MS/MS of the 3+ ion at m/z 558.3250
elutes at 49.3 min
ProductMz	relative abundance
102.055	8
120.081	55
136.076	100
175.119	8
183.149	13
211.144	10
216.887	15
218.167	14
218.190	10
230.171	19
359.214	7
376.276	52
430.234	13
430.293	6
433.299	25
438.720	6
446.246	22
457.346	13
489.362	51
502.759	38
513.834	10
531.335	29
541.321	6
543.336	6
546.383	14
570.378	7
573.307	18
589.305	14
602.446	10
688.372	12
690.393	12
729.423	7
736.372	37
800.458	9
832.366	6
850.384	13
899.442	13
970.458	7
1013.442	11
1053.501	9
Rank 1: [TMT6plex]-DLDYYATLLK[TMT6plex]
Estimated probability: 0.99
Mods: a TMT 6/10/11-plex tag on the N-terminus and a TMT 6/10/11-plex tag on K10
Precursor mass error: +2.5 ppm
Share of listed intensity explained: 44%
Species: Rattus norvegicus
Measured neutral mass: 1671.953 Da
Peak labels: immonium Y at 136.076, intact tag at 230.171, y1 at 376.276, a2 at 430.293, y2 at 489.362, b3 at 573.307, y3 at 602.446, b4 at 736.372, b5 at 899.442, b6 at 970.458, b7-H2O at 1053.501

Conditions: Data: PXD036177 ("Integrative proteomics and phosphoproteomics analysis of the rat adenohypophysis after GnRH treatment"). This one is from Rattus norvegicus. The sample: material: adenohypophysis; multiplexed conditions: negative control and GnRH (gonadorelin) treated. The digest was prepared with trypsin. Spectra from Q Exactive HF, fragmentation method HCD.